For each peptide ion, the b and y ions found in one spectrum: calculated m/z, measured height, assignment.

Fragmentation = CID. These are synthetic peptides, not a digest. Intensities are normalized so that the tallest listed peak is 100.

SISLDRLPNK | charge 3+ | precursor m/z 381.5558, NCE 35
201.1234	8 <b2>
428.2560	1 <y7^2>
471.7720	100 <y8^2>

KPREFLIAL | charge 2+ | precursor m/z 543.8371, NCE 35
203.1390	7 <y2>
316.2231	1 <y3>
386.2292	5 <b6^2>
429.3072	15 <y4>
442.7713	70 <b7^2>
478.2898	100 <b8^2>
511.2987	1 <b4>
658.3671	2 <b5>
771.4512	10 <b6>
884.5353	19 <b7>
955.5724	3 <b8>
958.5720	4 <y8>

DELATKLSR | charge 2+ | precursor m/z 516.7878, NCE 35
175.1190	63 <y1>
245.0768	100 <b2>
262.1510	19 <y2>
302.6925	8 <y5^2>
329.6740	3 <b6^2>
338.2110	12 <y6^2>
358.1609	24 <b3>
375.2350	23 <y3>
386.2160	18 <b7^2>
394.7531	72 <y7^2>
429.1980	12 <b4>
459.2744	48 <y8^2>
503.3300	25 <y4>
530.2457	6 <b5>
604.3777	56 <y5>
658.3406	4 <b6>
675.4148	54 <y6>
771.4247	5 <b7>
788.4988	17 <y7>
858.4567	5 <b8>

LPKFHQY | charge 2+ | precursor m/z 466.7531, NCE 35
182.0812	5 <y1>
211.1441	6 <b2>
297.6372	1 <y4^2>
310.1397	9 <y2>
339.2391	4 <b3>
361.6847	40 <y5^2>
376.2161	37 <b6^2>
410.2110	100 <y6^2>
447.1987	4 <y3>
486.3075	2 <b4>
594.2671	8 <y4>
623.3664	22 <b5>
722.3621	19 <y5>
751.4250	3 <b6>
819.4148	13 <y6>

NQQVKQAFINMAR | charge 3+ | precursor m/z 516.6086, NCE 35
243.1088	18 <b2>
246.1561	9 <y2>
302.6654	18 <y5^2>
376.1996	18 <y6^2>
377.1966	18 <y3>
399.2169	27 <b7^2>
470.2358	27 <b4>
472.7511	45 <b8^2>
475.7475	27 <y8^2>
491.2395	100 <y4>
529.2931	18 <b9^2>
539.7949	18 <y9^2>
586.3146	9 <b10^2>
589.3292	27 <y10^2>
604.3235	73 <y5>
651.8348	9 <b11^2>
653.3585	82 <y11^2>
687.3533	18 <b12^2>
751.3920	27 <y6>
797.4265	9 <b7>
822.4291	18 <y7>
944.4948	9 <b8>

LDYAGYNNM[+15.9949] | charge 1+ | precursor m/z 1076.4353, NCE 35
392.1816	6 <b3>
394.1391	52 <y3>
463.2187	5 <b4>
520.2402	12 <b5>
557.2025	29 <y4>
614.2239	68 <y5>
683.3035	62 <b6>
685.2610	67 <y6>
797.3464	75 <b7>
848.3243	100 <y7>
911.3893	84 <b8>
963.3513	5 <y8>

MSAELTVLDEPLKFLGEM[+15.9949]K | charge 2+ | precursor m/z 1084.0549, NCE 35
480.2122	18 <y4>
593.2963	9 <y5>
714.3762	36 <b13^2>
732.3597	9 <b7>
740.3647	36 <y6>
818.4368	18 <y14^2>
845.4437	9 <b8>
868.4597	18 <y7>
874.9788	27 <y15^2>
939.5001	9 <y16^2>
960.4706	27 <b9>
975.0186	18 <y17^2>
1011.0021	9 <b18^2>
1018.5347	9 <y18^2>
1207.6392	100 <y10>
1322.6660	64 <y11>
1435.7501	100 <y12>
1534.8186	27 <y13>
1574.8135	18 <b14>
1635.8662	27 <y14>
1687.8975	36 <b15>
1873.9615	27 <b17>

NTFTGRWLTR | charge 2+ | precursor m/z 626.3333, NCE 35
216.0979	26 <b2>
276.1666	22 <y2>
363.1663	15 <b3>
366.2192	4 <y5^2>
389.2507	22 <y3>
394.7299	11 <y6^2>
445.2538	19 <y7^2>
464.2140	7 <b4>
488.7536	4 <b8^2>
518.7880	41 <y8^2>
521.2354	11 <b5>
539.2775	7 <b9^2>
569.3118	22 <y9^2>
575.3300	100 <y4>
677.3365	41 <b6>
788.4526	7 <y6>
863.4158	19 <b7>
889.5002	11 <y7>
976.4999	59 <b8>
1036.5687	7 <y8>
1077.5476	74 <b9>

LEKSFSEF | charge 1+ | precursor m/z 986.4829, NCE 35
371.2289	4 <b3>
382.1609	1 <y3>
458.2609	10 <b4>
529.2293	2 <y4>
605.3293	26 <b5>
616.2613	3 <y5>
692.3614	25 <b6>
744.3563	59 <y6>
821.4039	100 <b7>
873.3989	4 <y7>

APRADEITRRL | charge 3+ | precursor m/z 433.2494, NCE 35
273.1795	20 <y4^2>
320.6561	6 <b6^2>
329.7216	46 <y5^2>
394.2429	100 <y6^2>
427.7220	11 <b8^2>
487.2749	6 <y8^2>
505.7725	6 <b9^2>
511.2623	54 <b5>
583.8231	3 <b10^2>
640.3049	29 <b6>

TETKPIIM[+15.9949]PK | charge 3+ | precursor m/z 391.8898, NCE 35
230.6237	11 <b4^2>
231.0975	21 <b2>
244.1656	1 <y2>
335.6921	2 <b6^2>
357.7146	11 <y6^2>
421.7621	3 <y7^2>
472.2859	100 <y8^2>
504.2850	8 <y4>
514.2783	2 <b9^2>
536.8072	17 <y9^2>
557.2930	6 <b5>
714.4219	25 <y6>

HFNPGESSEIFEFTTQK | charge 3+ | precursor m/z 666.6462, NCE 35
200.0924	1 <b3^2>
239.1370	1 <y4^2>
275.1714	3 <y2>
277.1295	4 <b5^2>
285.1346	2 <b2>
312.6712	2 <y5^2>
341.6508	4 <b6^2>
376.2191	41 <y3>
377.1925	7 <y6^2>
385.1668	3 <b7^2>
399.1775	5 <b3>
428.6828	2 <b8^2>
450.7267	7 <y7^2>
477.2667	38 <y4>
493.2041	9 <b9^2>
496.2303	2 <b4>
507.2687	7 <y8^2>
549.7462	31 <b10^2>
553.2518	8 <b5>
571.7900	5 <y9^2>
615.3060	5 <y10^2>
623.2804	36 <b11^2>
624.3351	27 <y5>
658.8221	18 <y11^2>
682.2944	10 <b6>
687.8017	34 <b12^2>
751.8541	2 <y13^2>
753.3777	31 <y6>
761.3359	69 <b13^2>
769.3264	10 <b7>
800.3805	2 <y14^2>
811.8597	100 <b14^2>
856.3584	3 <b8>
857.4020	3 <y15^2>
862.3835	13 <b15^2>
900.4462	44 <y7>
926.4128	26 <b16^2>
930.9362	2 <y16^2>
985.4010	24 <b9>
1013.5302	10 <y8>
1098.4851	25 <b10>
1142.5729	2 <y9>

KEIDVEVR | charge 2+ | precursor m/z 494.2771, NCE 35
175.1190	5 <y1>
258.1448	4 <b2>
274.1874	52 <y2>
371.2289	5 <b3>
403.2299	7 <y3>
486.2558	100 <b4>
502.2984	23 <y4>
585.3243	2 <b5>
617.3253	25 <y5>
714.3668	28 <b6>
730.4094	58 <y6>
813.4352	3 <b7>
859.4520	67 <y7>

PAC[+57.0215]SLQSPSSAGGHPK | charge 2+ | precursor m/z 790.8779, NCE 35
244.1656	7 <y2>
329.1278	15 <b3>
381.2245	4 <y3>
416.1598	6 <b4>
438.2459	3 <y4>
495.2674	12 <y5>
529.2439	14 <b5>
566.3045	9 <y6>
583.3016	2 <y12^2>
626.8177	1 <y13^2>
653.3365	8 <y7>
657.3025	34 <b6>
669.2988	13 <b14^2>
706.8330	33 <y14^2>
717.8251	1 <b15^2>
740.3686	4 <y8>
742.3516	10 <y15^2>
744.3345	27 <b7>
837.4213	94 <y9>
841.3873	2 <b8>
924.4534	100 <y10>
928.4193	3 <b9>
1015.4513	3 <b10>
1052.5120	51 <y11>
1086.4884	5 <b11>
1165.5961	14 <y12>
1200.5314	3 <b13>
1252.6281	19 <y13>
1337.5903	38 <b14>
1412.6587	4 <y14>